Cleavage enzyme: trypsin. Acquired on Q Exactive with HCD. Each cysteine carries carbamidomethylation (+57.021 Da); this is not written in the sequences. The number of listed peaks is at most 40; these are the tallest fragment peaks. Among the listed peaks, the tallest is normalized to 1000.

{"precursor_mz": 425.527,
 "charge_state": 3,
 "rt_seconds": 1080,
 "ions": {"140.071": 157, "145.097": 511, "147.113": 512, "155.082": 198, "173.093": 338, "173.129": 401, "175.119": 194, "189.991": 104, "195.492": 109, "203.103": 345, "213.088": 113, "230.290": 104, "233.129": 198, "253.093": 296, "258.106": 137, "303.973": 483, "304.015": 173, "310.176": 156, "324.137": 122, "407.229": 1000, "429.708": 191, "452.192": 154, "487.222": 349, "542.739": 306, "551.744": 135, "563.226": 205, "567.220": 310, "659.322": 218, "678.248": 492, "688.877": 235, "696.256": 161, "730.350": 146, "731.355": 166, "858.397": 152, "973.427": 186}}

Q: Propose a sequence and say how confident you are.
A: ATEDGAAHDPYK
Reliability: 99%
Lower-ranked matches: none in contention

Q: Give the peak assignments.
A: 145.10 [a2], 147.11 [y1], 155.08 [b2-H2O], 173.09 [b2], 213.09 [internal-DP], 253.09 [internal-HD], 310.18 [y2], 407.23 [y3], 429.71 [y8++], 487.22 [y9++], 542.74 [y10-H2O++], 551.74 [y10++], 730.35 [y6]

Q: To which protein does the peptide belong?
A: Oxysterol-binding protein (OSBP, E1BPW1), residues 758 to 769.

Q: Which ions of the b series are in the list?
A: b2.

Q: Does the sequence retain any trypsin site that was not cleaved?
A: No missed sites.